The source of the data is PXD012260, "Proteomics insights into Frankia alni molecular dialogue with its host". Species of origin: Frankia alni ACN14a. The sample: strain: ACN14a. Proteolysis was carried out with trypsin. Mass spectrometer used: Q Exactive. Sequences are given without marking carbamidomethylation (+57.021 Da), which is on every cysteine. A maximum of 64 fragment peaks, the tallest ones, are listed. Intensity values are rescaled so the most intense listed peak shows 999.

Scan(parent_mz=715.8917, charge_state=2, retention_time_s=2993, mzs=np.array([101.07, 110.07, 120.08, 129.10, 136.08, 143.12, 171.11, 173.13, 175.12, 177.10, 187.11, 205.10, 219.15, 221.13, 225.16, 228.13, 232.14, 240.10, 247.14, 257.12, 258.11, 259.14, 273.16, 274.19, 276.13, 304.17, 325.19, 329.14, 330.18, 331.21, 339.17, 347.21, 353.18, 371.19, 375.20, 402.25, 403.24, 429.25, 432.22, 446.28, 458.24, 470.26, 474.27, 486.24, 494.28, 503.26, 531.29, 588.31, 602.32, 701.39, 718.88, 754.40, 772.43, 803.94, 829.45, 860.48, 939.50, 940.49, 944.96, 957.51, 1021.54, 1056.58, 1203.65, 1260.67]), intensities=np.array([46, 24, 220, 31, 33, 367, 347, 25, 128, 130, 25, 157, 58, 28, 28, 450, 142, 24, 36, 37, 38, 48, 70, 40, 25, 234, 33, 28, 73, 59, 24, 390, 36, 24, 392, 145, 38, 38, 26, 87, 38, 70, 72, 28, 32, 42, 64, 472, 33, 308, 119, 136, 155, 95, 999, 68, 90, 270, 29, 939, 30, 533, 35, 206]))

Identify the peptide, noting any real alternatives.
AVGFVQGAIGEAVGR 99%

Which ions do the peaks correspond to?
101.07 -> imm Q, 120.08 -> imm F, 143.12 -> a2, 171.11 -> b2, 175.12 -> y1, 177.10 -> int GF-CO, 205.10 -> int GF, 219.15 -> int FV-CO, 228.13 -> b3, 232.14 -> y2, 240.10 -> int GEA-H2O, 247.14 -> int FV, 257.12 -> int QGA, 258.11 -> int GEA, 304.17 -> int VGF, 331.21 -> y3, 347.21 -> a4, 371.19 -> int AIGE, 375.20 -> b4, 402.25 -> y4, 432.22 -> int GFVQ, 446.28 -> a5, 470.26 -> y10-H2O(2+), 474.27 -> b5, 531.29 -> y5, 588.31 -> y6, 602.32 -> b6, 701.39 -> y7, 772.43 -> y8, 829.45 -> y9, 939.50 -> y10-H2O, 940.49 -> y10-NH3, 957.51 -> y10, 1056.58 -> y11, 1203.65 -> y12, 1260.67 -> y13

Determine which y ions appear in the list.
y1, y2, y3, y4, y5, y6, y7, y8, y9, y10, y11, y12 and y13.

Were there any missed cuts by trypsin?
Count: 0.

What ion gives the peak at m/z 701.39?
The identity of the m/z 701.39 peak is y7: the last 7 residues (IGEAVGR), charge 1+.

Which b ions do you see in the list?
b2, b3, b4, b5 and b6.